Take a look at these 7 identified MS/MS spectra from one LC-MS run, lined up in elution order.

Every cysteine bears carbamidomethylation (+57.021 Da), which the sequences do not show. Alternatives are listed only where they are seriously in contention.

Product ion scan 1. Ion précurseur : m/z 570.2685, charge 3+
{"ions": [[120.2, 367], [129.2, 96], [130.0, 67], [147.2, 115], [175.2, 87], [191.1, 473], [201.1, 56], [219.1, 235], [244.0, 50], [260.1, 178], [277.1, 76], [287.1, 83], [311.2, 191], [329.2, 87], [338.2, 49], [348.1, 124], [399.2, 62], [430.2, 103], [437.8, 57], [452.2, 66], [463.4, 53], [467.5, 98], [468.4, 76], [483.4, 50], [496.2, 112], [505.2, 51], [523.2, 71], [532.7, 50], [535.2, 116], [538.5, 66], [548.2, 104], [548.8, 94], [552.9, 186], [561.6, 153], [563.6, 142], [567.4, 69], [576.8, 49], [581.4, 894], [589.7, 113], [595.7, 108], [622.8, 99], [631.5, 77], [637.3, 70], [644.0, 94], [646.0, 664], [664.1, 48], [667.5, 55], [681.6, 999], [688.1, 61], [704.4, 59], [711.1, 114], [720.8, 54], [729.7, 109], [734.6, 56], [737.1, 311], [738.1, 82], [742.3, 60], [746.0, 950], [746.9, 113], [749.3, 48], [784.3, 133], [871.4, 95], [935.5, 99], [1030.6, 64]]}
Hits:
#1 AFEAEGGGSSGADRLER | 0.99
Error: +1.4 ppm
Share of listed intensity explained: 60%
Peaks accounted for: 120.2: F immonium, 175.2: y1, 191.1: a2, 201.1: b2-H2O, 219.1: b2, 287.1: y2-NH3 or y4++, 348.1: b3, 399.2: y3-H2O, 452.2: y8++, 496.2: y9++, 548.2: b5, 552.9: y11++, 581.4: y12++, 646.0: y13++, 681.6: y14++, 737.1: y15-H2O++, 742.3: y6-NH3, 746.0: y15++

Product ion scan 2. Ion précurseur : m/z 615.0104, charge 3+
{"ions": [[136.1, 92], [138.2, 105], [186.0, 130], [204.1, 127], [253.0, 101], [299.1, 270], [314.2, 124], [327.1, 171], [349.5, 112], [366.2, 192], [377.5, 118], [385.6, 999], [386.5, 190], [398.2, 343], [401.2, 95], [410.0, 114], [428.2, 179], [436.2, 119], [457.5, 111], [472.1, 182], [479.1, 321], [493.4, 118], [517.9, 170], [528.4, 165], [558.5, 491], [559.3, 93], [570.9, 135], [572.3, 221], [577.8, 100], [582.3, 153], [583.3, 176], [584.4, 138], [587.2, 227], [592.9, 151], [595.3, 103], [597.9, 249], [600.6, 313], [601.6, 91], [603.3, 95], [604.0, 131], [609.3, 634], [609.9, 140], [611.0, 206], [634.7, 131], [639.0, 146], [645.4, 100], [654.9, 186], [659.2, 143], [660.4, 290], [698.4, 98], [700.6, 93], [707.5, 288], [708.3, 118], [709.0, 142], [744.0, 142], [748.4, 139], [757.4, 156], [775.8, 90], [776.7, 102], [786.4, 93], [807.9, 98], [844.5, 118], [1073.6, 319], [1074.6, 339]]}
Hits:
#1 NVRREDTIVTTGGLVGR | 0.95
Error: +1.2 ppm
Share of listed intensity explained: 30%
Organism: Methylorubrum extorquens
Peaks accounted for: 186.0: a2 or b3++, 314.2: y3-NH3, 385.6: b6++, 436.2: b7++, 558.5: y6, 559.3: y6 isotope, 592.9: b10++, 595.3: y12++, 609.3: parent-H2O+++, 659.2: y7 or y13++, 700.6: b13++, 757.4: b14++, 1073.6: y11

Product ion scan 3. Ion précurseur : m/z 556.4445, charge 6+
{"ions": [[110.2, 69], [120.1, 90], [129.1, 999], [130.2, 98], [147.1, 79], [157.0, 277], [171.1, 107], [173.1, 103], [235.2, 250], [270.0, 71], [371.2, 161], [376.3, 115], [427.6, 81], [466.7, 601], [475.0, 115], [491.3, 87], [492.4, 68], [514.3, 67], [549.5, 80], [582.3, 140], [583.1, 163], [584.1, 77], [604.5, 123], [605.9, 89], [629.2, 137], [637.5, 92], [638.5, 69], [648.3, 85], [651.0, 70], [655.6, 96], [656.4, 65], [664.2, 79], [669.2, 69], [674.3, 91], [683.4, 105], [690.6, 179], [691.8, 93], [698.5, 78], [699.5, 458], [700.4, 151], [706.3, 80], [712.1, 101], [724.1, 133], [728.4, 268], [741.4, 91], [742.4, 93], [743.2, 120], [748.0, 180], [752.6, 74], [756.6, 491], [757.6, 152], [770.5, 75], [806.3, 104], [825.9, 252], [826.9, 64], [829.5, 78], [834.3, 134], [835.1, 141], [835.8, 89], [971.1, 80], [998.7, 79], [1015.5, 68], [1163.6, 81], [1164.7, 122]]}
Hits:
#1 GVLGVTDRPNVSIDFNHDPHSSTFHLDQTK | 0.90
Error: +1.8 ppm
Share of listed intensity explained: 28%
Peaks accounted for: 110.2: H immonium, 120.1: F immonium, 129.1: a2 or y1-H2O, 147.1: y1, 157.0: b2, 270.0: b3, 376.3: y3, 491.3: y4, 604.5: y5, 651.0: y11++, 699.5: y12++, 741.4: y6, 1163.6: y10

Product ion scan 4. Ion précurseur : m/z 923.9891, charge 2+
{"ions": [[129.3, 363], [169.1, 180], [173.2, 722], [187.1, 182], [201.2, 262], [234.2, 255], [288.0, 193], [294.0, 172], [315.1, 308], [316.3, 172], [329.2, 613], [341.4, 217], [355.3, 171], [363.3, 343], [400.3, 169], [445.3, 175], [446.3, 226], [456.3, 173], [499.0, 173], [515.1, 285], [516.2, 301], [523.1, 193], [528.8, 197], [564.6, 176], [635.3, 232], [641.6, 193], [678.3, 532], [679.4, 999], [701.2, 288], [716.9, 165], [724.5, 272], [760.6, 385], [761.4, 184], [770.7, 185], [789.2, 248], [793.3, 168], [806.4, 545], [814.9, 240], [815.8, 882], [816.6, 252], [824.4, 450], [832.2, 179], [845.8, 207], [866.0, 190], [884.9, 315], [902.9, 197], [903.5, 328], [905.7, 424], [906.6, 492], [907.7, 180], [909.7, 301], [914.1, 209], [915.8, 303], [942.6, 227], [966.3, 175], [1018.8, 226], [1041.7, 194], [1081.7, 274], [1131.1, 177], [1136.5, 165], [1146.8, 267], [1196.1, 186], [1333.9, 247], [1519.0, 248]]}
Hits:
#1 SIQWGEQIVKPAFESK | 0.99
Error: +0.6 ppm
Share of listed intensity explained: 36%
Peaks accounted for: 129.3: y1-H2O, 173.2: a2, 201.2: b2, 234.2: y2, 329.2: b3, 363.3: y3, 515.1: b4, 678.3: y6, 701.2: b6, 806.4: y7, 824.4: y14++, 905.7: y8, 915.8: parent-NH3++, 942.6: b8, 1018.8: y9, 1041.7: b9, 1146.8: y10, 1519.0: y13

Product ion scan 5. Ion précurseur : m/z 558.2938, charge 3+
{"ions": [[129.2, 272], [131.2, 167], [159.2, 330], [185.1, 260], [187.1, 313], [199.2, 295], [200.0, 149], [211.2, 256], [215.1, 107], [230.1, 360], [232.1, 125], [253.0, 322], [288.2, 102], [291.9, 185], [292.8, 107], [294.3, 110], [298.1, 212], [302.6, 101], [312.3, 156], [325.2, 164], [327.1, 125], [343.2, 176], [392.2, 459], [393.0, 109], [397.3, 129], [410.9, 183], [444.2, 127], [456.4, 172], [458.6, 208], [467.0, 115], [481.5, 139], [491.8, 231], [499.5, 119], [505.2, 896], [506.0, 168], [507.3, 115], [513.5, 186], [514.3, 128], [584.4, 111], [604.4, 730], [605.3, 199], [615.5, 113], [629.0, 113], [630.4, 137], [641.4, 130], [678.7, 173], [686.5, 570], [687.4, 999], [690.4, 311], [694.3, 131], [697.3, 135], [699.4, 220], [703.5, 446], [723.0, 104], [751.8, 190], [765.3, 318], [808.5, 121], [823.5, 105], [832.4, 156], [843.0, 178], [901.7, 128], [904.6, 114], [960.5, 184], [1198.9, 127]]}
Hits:
#1 SAALLAGEGAEVVLCGR | 0.99
Error: -1.1 ppm
Share of listed intensity explained: 37%
Peaks accounted for: 131.2: a2, 159.2: b2, 215.1: y2-NH3, 230.1: b3, 232.1: y2, 325.2: b4-H2O, 343.2: b4, 392.2: y3, 393.0: y3 isotope, 456.4: b5, 505.2: y4, 506.0: y4 isotope, 584.4: b7, 604.4: y5, 605.3: y5 isotope, 641.4: b14++, 703.5: y6, 832.4: y7, 960.5: y9

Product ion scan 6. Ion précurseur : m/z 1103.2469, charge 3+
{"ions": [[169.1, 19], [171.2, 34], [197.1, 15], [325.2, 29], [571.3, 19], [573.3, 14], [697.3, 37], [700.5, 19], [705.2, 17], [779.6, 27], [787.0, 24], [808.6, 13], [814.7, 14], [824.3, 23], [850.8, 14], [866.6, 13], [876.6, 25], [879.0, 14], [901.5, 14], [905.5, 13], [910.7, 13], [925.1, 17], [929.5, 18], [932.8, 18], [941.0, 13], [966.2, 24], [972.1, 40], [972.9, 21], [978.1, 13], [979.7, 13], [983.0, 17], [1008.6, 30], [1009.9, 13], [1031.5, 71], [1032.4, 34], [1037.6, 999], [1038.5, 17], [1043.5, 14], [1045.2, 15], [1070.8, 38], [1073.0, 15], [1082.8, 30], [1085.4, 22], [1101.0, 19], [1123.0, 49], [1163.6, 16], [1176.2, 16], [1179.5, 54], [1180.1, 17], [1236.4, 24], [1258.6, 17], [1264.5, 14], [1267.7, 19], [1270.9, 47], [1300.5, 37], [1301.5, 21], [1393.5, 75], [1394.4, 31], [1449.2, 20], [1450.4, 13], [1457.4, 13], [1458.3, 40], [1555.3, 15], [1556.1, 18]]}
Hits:
#1 VVPVQGEEILSAEEAAKREPNYLVDEIGPR | 0.90
Error: +2.8 ppm
Share of listed intensity explained: 54%
Peaks accounted for: 171.2: a2, 779.6: y13++, 824.3: y22+++, 972.1: y26+++, 1037.6: y28+++, 1123.0: y20++, 1179.5: y21++, 1300.5: y23++, 1393.5: y25++

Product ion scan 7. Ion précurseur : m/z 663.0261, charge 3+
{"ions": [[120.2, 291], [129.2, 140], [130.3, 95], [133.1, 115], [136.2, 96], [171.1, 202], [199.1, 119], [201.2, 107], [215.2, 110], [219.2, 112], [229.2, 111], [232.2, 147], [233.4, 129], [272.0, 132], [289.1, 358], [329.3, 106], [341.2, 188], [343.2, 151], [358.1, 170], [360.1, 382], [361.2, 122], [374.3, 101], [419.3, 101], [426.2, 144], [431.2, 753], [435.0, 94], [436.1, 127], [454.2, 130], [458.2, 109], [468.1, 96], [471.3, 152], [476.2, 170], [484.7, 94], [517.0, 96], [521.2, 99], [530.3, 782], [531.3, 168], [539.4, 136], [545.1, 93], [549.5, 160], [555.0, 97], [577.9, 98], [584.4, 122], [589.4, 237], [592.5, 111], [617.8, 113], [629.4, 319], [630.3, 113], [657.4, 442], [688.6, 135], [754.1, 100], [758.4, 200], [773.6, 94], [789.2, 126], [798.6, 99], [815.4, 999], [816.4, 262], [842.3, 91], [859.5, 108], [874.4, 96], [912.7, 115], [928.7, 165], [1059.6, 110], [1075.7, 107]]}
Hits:
#1 GGNEILSGIAFLGEVVAAGGR | 0.99
Error: +1.5 ppm
Share of listed intensity explained: 53%
Peaks accounted for: 120.2: F immonium, 201.2: a3, 229.2: b3, 232.2: y2, 289.1: y3, 343.2: y4-NH3, 358.1: b4, 360.1: y4, 361.2: y4 isotope, 431.2: y5, 454.2: b5-NH3, 471.3: b5, 530.3: y6, 531.3: y6 isotope, 577.9: b12-H2O++, 584.4: b6, 629.4: y7, 758.4: y8, 815.4: y9, 816.4: y9 isotope, 1059.6: b11, 1075.7: y11

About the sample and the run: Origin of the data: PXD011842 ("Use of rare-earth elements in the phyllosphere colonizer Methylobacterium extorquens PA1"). In terms of species, the sample is from Methylorubrum extorquens PA1. Sample conditions: strain: PA1; material: bacterial cells. The proteins underwent trypsin digestion. Mass spectrometer Orbitrap Fusion, fragmentation HCD. Expect fragment mass errors of up to 0.5 m/z.